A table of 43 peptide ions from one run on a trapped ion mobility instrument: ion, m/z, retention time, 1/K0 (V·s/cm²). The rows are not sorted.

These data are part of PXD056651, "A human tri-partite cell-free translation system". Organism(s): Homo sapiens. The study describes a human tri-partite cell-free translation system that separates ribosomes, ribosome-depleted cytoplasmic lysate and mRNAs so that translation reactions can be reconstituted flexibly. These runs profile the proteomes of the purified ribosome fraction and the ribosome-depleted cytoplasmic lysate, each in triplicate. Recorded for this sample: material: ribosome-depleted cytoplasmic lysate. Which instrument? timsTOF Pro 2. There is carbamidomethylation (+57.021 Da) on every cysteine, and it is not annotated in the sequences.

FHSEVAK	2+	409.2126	9.5	0.791
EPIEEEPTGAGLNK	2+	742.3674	38.6	0.996
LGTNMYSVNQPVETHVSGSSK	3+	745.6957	48.3	0.931
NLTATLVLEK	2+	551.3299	65.3	0.887
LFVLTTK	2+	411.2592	58.7	0.762
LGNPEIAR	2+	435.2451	25.8	0.755
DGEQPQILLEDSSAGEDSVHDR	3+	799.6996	60.8	0.997
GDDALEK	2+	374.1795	10.7	0.711
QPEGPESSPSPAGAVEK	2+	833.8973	30.6	1.048
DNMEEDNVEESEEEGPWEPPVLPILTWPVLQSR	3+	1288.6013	105.9	1.136
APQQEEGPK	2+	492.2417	9.0	0.793
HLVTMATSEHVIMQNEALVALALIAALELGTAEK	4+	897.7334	105.8	1.151
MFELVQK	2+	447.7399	54.2	0.772
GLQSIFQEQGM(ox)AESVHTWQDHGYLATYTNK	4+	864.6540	77.4	1.034
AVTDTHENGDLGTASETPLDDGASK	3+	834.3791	43.9	0.966
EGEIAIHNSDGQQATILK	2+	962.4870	48.2	1.156
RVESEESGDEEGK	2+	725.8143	8.8	0.946
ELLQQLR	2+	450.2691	47.6	0.797
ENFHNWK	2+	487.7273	19.2	0.805
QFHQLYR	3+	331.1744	20.8	0.692
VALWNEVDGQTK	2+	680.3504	61.2	0.968
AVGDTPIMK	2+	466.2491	34.1	0.797
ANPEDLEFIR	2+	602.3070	65.3	0.877
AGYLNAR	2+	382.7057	19.6	0.745
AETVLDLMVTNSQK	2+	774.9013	81.3	1.096
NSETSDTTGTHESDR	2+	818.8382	8.9	1.011
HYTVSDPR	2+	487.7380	14.2	0.837
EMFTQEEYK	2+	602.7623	38.2	0.909
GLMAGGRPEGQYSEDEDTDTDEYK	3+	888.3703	41.2	0.978
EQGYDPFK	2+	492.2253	42.2	0.835
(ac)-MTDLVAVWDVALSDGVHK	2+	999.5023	105.7	1.265
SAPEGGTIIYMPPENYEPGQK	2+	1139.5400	73.8	1.214
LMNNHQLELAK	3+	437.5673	35.2	0.774
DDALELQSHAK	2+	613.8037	27.8	0.932
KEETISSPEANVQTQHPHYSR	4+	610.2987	25.3	0.874
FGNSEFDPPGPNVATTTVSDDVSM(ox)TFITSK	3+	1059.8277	94.7	1.058
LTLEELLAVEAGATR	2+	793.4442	104.1	1.129
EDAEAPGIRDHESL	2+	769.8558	36.3	1.010
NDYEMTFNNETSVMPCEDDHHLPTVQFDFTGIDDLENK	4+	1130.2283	101.9	0.988
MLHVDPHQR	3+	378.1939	17.3	0.714
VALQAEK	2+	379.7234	16.8	0.708
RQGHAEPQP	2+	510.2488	8.8	0.830
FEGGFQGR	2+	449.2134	26.0	0.769